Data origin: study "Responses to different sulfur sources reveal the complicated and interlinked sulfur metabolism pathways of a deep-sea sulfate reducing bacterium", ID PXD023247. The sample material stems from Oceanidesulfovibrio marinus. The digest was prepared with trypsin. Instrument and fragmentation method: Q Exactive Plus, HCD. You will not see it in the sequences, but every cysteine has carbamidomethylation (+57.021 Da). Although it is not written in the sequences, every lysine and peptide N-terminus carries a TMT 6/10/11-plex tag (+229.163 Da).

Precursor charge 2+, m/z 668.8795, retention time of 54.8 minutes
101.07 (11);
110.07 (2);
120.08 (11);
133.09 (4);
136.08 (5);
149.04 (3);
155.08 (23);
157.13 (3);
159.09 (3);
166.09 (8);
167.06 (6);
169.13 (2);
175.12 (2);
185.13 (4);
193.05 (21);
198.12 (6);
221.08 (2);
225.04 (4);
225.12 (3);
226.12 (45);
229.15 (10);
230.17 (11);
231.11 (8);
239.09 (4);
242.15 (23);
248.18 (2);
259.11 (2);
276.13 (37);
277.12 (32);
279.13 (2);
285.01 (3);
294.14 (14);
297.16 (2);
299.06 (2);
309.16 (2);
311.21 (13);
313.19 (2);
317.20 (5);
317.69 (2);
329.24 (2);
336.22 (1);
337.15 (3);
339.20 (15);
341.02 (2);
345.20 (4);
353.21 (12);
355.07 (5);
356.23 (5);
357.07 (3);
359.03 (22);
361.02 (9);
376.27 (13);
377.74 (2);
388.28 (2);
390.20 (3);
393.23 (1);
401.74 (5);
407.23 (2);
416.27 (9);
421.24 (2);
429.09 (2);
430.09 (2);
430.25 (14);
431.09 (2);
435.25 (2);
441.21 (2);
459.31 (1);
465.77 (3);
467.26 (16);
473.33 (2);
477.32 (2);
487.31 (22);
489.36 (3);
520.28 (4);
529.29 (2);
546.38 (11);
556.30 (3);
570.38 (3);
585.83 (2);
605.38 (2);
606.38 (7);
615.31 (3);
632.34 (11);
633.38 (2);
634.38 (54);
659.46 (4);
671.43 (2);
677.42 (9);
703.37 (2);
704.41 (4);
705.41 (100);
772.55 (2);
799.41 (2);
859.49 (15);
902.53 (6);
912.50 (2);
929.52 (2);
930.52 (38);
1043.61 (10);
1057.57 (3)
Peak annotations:
immonium Q	101.07
immonium F	120.08
internal PG	155.08
internal AL-CO	157.13
y1	166.09
internal AL	185.13
internal APG	226.12
cleaved tag	230.17
internal LQ	242.15
y2-H2O	276.13
y2-NH3	277.12
y2	294.14
internal APGA	297.16
internal ALQ	313.19
b1	317.20
internal PGAL	339.20
a2	388.28
y3-NH3	390.20
y3	407.23
b2	416.27
a3	459.31
internal PGALQ	467.26
b3	487.31
a4	606.38
y6-NH3	615.31
y6	632.34
b4	634.38
a5	677.42
y7	703.37
b5	705.41
b7	859.49
a8	902.53
b8	930.52
b9	1043.61
Best hit: SVAFAPGALQF
ID confidence: 99%
PTMs: only the fixed ones | Chemical formula: C61[13C]4H98N13[15N]O16 | Calculated monoisotopic mass: 1335.7390 Da | Precursor mass error: +4.1 ppm | Intensity explained: 66% | Cleavages seen: 9 of 10 | Neutral mass: 1335.744 Da | Termini: one end was not made by the enzyme | Order taken from the database: P6-G7